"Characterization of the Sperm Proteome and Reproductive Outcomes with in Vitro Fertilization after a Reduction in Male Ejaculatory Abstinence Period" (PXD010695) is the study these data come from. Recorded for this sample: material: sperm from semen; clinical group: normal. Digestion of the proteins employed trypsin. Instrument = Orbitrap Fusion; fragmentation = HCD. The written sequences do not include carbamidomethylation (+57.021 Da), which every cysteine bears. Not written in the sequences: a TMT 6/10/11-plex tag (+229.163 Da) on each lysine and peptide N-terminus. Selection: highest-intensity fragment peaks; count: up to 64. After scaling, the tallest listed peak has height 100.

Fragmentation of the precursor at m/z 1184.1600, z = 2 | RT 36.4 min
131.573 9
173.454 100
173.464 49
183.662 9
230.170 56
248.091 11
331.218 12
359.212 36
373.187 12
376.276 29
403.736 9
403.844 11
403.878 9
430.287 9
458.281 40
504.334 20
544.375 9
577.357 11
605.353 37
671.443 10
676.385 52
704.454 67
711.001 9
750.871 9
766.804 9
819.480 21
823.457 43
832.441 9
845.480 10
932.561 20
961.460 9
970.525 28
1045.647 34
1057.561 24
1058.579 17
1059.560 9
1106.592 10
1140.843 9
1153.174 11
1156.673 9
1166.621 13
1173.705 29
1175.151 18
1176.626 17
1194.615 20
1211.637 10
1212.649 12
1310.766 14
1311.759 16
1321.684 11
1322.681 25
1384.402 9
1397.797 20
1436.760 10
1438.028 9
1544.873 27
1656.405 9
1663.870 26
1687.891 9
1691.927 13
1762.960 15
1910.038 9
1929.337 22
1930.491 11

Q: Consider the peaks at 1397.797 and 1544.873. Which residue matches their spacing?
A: The spacing of 147.076 matches phenylalanine (F), whose residue mass is 147.068.

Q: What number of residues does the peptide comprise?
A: Peptide length = 16 residues.

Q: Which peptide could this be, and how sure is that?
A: {"EVFAFFSHQLLDSLQK": "99%"}

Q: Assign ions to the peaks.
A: cleaved tag = 230.170 | a(1) = 331.218 | b(1) = 359.212 | y(1) = 376.276 | a(2) = 430.287 | b(2) = 458.281 | y(2) = 504.334 | a(3) = 577.357 | b(3) = 605.353 | b(4) = 676.385 | y(4) = 704.454 | y(5) = 819.480 | b(5) = 823.457 | b(12)^2 = 832.441 | y(6) = 932.561 | b(6) = 970.525 | y(7) = 1045.647 | b(7) = 1057.561 | y(8)-NH3 = 1156.673 | a(8) = 1166.621 | y(8) = 1173.705 | p-H2O^2 = 1175.151 | b(8) = 1194.615 | y(9) = 1310.766 | y(9)+i = 1311.759 | b(9) = 1322.681 | y(10) = 1397.797 | y(11) = 1544.873 | b(12) = 1663.870 | y(12) = 1691.927 | y(13) = 1762.960 | y(14) = 1910.038

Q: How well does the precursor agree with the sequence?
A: Calculated m/z 1184.1593 implies an error of +0.6 ppm.